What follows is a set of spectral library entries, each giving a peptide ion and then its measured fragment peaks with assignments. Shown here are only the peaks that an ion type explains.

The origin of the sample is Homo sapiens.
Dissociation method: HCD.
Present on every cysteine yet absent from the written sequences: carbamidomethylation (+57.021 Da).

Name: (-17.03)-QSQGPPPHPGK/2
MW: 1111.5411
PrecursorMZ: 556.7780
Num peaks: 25
101.071 34 Imm-Q
110.072 45 Imm-H
127.087 26 int GP-CO
129.102 19 y1-H2O
147.113 14 y1
155.082 24 int GP
204.135 12 y2
216.098 10 int SQ
235.119 15 int PH
283.176 10 y3-H2O
301.187 91 y3
309.120 48 b3-H2O
327.130 37 b3
365.206 42 y7^2
384.152 58 b4
429.227 17 int PPPH
438.246 11 y4
449.235 13 y9-NH3^2
486.246 16 int PPHPG
535.299 33 y5
632.352 100 y6
729.405 66 y7
784.374 15 a8
786.426 60 y8
812.368 21 b8
Certainty: 99%